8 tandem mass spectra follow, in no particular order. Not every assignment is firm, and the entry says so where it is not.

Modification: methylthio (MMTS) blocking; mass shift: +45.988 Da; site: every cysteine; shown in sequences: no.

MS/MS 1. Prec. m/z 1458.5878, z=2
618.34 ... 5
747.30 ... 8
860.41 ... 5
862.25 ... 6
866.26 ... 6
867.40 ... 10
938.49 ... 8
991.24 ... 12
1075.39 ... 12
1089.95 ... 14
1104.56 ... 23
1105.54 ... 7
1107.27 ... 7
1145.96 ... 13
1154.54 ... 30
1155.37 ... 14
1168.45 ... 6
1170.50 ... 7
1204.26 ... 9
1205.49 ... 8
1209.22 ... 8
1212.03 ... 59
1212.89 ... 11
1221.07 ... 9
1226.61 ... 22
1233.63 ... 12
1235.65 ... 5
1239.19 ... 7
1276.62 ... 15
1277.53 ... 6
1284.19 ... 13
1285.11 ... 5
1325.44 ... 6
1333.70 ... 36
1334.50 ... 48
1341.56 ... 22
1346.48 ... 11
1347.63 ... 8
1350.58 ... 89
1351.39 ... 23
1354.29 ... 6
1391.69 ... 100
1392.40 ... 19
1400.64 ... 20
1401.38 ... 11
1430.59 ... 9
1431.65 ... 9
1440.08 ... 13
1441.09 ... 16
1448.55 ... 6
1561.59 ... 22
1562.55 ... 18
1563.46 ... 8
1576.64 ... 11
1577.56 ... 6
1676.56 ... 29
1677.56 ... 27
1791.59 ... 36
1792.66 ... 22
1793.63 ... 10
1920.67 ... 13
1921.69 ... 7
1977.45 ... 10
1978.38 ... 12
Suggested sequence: SKPSVAPTVAHEEDIDDEEEEDEDDD via the M+1 peak (0.99)
PTMs: none
Calculated monoisotopic mass: 2914.1636 Da
Observed mass: 2915.161 Da (M+1 peak)
Matched peaks:
866.26 → y7
867.40 → b9
938.49 → b10
1075.39 → b11
1089.95 → b20^2
1154.54 → b21^2
1204.26 → b12
1209.22 → y21^2
1212.03 → b22^2
1221.07 → y10-H2O
1239.19 → y10
1276.62 → b23^2
1333.70 → b13
1334.50 → b24^2
1341.56 → y24-H2O^2
1350.58 → y24^2
1354.29 → y11
1391.69 → b25^2
1430.59 → b14-H2O
1448.55 → b14
1561.59 → b15
1562.55 → b15+i
1676.56 → b16
1677.56 → b16+i
1791.59 → b17
1792.66 → b17+i
1920.67 → b18
1921.69 → b18+i
1977.45 → y16
1978.38 → y16+i

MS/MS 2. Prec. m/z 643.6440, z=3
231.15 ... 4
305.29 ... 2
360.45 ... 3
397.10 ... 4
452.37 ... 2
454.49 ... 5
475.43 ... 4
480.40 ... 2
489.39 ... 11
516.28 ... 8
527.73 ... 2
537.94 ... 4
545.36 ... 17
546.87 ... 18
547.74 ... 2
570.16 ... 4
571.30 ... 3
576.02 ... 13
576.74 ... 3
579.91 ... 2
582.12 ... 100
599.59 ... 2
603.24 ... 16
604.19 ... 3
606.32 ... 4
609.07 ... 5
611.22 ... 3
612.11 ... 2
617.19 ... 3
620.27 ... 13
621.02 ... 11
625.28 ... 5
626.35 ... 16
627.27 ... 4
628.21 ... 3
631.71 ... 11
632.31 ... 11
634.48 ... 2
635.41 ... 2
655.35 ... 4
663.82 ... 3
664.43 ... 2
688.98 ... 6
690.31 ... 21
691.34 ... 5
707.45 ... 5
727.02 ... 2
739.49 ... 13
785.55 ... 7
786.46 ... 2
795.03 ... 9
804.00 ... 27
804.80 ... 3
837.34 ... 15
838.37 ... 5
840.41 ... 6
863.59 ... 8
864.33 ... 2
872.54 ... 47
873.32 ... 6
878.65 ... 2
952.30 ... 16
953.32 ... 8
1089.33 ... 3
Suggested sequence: GKHETSSIHDFSSGVANR (0.99)
PTMs: none
Calculated monoisotopic mass: 1927.9137 Da
Mass error: -1.8 ppm
Observed mass: 1927.910 Da
Cleavage: one end was not made by the enzyme
Matched peaks:
489.39 → b9^2
516.28 → y5
545.36 → y10^2
546.87 → b10^2
582.12 → y16^3
603.24 → y6
604.19 → y6+i
620.27 → b11^2
663.82 → b12^2
688.98 → y13^2
690.31 → y7
691.34 → y7+i
707.45 → b13^2
739.49 → y14^2
785.55 → b15^2
795.03 → y15-H2O^2
804.00 → y15^2
837.34 → y8
838.37 → y8+i
840.41 → b8
863.59 → y16-H2O^2
872.54 → y16^2
952.30 → y9
953.32 → y9+i

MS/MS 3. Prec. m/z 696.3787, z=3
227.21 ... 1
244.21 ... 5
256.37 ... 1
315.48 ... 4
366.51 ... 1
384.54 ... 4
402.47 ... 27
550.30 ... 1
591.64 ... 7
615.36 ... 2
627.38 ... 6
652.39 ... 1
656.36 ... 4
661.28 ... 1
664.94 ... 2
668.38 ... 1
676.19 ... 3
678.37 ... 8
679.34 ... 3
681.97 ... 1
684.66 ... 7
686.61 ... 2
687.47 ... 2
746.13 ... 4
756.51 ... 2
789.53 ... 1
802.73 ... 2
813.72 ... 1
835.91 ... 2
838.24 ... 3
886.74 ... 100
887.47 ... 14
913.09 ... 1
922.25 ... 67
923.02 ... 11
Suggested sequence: DQAPAIIFIDELDAIGTKR via the M+1 peak (0.90)
PTMs: none
Calculated monoisotopic mass: 2085.1106 Da
Observed mass: 2086.114 Da (M+1 peak)
Matched peaks:
244.21 → b2
591.64 → y16^3
627.38 → y6-H2O
746.13 → y13^2
802.73 → y14^2
838.24 → y15^2
886.74 → y16^2
922.25 → y17^2

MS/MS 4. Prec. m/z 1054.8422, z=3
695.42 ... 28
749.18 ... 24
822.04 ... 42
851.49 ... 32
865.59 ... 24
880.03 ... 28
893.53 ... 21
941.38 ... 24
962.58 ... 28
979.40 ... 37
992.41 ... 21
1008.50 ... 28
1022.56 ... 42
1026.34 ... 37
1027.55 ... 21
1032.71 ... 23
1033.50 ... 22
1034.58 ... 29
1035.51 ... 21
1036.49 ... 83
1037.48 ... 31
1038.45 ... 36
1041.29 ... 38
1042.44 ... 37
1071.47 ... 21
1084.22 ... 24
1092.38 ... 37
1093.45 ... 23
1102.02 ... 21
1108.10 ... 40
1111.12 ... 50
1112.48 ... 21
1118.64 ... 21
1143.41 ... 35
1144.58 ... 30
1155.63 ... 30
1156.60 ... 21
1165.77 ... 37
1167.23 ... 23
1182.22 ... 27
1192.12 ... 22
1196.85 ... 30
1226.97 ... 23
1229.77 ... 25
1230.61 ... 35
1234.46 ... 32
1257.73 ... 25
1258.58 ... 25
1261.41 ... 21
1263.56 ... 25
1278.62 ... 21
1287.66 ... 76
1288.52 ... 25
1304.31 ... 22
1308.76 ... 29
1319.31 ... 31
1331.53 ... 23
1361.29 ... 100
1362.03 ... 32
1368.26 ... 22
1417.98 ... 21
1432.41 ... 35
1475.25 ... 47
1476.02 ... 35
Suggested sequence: VIDIFDEDGNGEVDFKEFIQGVSQFSVK via the M+1 peak (0.50) or VIDIFDEDGN[Deamidated]GEVDFKEFIQGVSQFSVK (0.10) or something unlisted (0.40)
Observed mass: 3161.505 Da (M+1 peak)
Matched peaks for the leading candidate:
695.42 → y6
851.49 → y8
880.03 → y15^2
979.40 → y9
1022.56 → y18^2
1092.38 → y10
1093.45 → y10+i
1108.10 → y20^2
1165.77 → y21^2
1234.46 → b22^2
1287.66 → y23^2
1304.31 → b12
1361.29 → y24^2
1417.98 → y25^2
1475.25 → y26^2

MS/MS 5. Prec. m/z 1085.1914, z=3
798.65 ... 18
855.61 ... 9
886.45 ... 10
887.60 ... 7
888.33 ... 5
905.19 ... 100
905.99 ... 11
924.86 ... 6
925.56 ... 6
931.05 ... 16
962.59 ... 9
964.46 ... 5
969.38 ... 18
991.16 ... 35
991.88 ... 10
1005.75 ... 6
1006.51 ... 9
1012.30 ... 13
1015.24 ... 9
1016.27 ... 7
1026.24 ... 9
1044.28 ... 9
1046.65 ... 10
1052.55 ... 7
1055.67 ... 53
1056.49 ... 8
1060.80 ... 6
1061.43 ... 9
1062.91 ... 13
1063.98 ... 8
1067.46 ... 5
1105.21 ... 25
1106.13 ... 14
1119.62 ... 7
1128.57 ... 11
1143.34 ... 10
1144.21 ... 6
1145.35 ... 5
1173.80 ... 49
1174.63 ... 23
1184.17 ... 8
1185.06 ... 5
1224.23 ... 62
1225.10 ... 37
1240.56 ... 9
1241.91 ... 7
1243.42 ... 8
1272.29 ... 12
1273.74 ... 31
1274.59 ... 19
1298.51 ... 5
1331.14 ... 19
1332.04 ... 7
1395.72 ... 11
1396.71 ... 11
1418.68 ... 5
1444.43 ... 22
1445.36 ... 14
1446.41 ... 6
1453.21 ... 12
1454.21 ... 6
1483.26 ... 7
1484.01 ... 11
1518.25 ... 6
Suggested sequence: AFEDEDVTHVEGDVNPVRDLEIINEELR via the M+1 peak (0.99)
PTMs: none
Calculated monoisotopic mass: 3251.5582 Da
Observed mass: 3252.552 Da (M+1 peak)
Matched peaks:
798.65 → y13^2
855.61 → y14^2
886.45 → y7
887.60 → y7+i
905.19 → y15^2
931.05 → y24^3
962.59 → y16^2
969.38 → y25^3
991.16 → y17^2
1005.75 → b18^2
1012.30 → y26^3
1044.28 → b9
1055.67 → y18^2
1061.43 → y27^3
1062.91 → b19^2
1105.21 → y19^2
1119.62 → b20^2
1128.57 → y9
1143.34 → b10
1144.21 → b10+i
1173.80 → y20^2
1184.17 → b21^2
1224.23 → y21^2
1240.56 → b22^2
1273.74 → y22^2
1331.14 → y23^2
1395.72 → y24^2
1418.68 → b25^2
1444.43 → b13 or y25-H2O^2
1453.21 → y25^2
1483.26 → b26^2

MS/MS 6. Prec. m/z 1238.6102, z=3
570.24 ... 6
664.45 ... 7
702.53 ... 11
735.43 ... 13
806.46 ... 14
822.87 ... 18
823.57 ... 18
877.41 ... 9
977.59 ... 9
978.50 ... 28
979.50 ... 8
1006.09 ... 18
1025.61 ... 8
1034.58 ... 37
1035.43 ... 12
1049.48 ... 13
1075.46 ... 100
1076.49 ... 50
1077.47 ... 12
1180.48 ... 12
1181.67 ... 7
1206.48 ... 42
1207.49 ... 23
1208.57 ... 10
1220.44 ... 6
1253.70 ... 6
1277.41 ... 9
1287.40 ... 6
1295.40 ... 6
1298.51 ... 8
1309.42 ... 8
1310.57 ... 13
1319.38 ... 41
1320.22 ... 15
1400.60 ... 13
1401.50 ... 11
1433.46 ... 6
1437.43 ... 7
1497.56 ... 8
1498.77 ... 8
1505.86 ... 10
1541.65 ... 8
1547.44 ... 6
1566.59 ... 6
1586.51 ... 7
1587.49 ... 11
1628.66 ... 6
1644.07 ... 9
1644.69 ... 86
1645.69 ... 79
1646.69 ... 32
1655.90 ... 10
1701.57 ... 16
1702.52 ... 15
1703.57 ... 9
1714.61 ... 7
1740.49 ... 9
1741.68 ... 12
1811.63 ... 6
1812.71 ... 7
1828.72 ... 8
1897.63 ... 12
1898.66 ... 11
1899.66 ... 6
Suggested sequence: YFNPVGAHESGQIGEDPVGIPNNLMPYIAQVATGR via the M+2 peak (0.50) or YFNPVGAHESGQIGEDPVGIPN[Deamidated]NLMPYIAQVATGR via the M+1 peak (0.25) or YFNPVGAHESGQIGEDPVGIPNN[Deamidated]LMPYIAQVATGR via the M+1 peak (0.15) or YFNPVGAHESGQIGEDPVGIPNNLMPYIAQ[Deamidated]VATGR via the M+1 peak (0.05)
Observed mass: 3712.809 Da (M+2 peak)
Matched peaks for the leading candidate:
822.87 → y15^2
978.50 → y9
979.50 → y9+i
1006.09 → y19^2
1034.58 → b20^2
1075.46 → y10
1076.49 → y10+i
1206.48 → y11
1207.49 → y11+i
1253.70 → b24^2
1277.41 → y24^2
1287.40 → b12
1310.57 → b25-NH3^2 or b25-H2O^2
1319.38 → y12 or b25^2
1400.60 → b13
1401.50 → b13+i
1433.46 → y13
1505.86 → b28^2
1541.65 → b29^2
1547.44 → y14
1586.51 → b15
1644.07 → y32^2
1644.69 → y15
1645.69 → y15+i
1701.57 → b16
1702.52 → b16+i
1897.63 → b18
1898.66 → b18+i

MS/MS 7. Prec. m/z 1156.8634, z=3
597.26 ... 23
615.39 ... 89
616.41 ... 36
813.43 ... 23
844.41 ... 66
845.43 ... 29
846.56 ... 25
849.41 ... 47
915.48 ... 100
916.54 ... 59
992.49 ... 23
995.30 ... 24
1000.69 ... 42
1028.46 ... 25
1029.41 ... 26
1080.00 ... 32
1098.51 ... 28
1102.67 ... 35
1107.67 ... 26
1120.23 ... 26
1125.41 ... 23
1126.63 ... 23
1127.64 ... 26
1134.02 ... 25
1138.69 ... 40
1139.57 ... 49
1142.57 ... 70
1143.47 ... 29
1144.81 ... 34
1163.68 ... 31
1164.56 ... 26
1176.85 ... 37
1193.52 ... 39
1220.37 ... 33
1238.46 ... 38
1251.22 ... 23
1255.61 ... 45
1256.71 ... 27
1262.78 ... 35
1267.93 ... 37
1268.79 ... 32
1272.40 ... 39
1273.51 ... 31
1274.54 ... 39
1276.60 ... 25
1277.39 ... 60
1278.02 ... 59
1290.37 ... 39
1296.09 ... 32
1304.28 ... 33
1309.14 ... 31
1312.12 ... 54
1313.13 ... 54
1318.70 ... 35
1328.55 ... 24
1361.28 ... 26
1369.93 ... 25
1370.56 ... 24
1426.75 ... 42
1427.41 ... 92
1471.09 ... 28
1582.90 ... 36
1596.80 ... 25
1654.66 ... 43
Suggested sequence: unassigned
Observed mass: 3467.568 Da

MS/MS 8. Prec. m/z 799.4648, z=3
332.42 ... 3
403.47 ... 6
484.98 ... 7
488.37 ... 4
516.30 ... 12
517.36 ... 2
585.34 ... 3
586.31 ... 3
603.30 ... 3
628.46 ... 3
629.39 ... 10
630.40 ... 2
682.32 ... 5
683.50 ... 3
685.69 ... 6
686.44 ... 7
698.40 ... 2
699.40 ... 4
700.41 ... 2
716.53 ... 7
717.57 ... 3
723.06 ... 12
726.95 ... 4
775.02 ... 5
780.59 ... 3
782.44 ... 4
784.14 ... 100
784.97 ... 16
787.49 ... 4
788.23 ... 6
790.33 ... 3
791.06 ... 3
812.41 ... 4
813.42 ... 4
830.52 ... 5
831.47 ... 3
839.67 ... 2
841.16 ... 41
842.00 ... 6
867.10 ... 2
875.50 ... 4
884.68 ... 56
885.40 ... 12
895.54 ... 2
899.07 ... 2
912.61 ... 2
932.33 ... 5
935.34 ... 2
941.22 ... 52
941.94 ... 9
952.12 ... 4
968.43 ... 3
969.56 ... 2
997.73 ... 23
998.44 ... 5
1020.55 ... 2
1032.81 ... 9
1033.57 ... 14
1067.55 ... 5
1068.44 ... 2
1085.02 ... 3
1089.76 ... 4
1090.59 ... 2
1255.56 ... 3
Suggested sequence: AFIAIISNPVN[Deamidated]STVPIAAEVLKK (0.85) or something unlisted (0.15)
PTMs: deamidation on N11
Calculated monoisotopic mass: 2395.3726 Da
Mass error: -0.0 ppm
Observed mass: 2395.373 Da
Matched peaks:
516.30 → b5
517.36 → b5+i
628.46 → y12^2
629.39 → b6
630.40 → b6+i
698.40 → b7-H2O
716.53 → b7
717.57 → b7+i
784.14 → y15^2
812.41 → b8-H2O
813.42 → b8-NH3
830.52 → b8
831.47 → b8+i
841.16 → y16^2
884.68 → y17^2
941.22 → y18^2
997.73 → y19^2
1033.57 → y20^2
1067.55 → y10
1068.44 → y10+i
1089.76 → y21^2

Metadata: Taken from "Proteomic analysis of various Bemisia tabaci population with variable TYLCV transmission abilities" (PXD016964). Taxonomy: Bemisia tabaci. Sample details: material: whole adult insects; medium: cotton seedlings. Digestion protease: trypsin. The mass spectrometer was LTQ Orbitrap Velos. Fragments were measured at unit resolution, so match them within 0.5 m/z.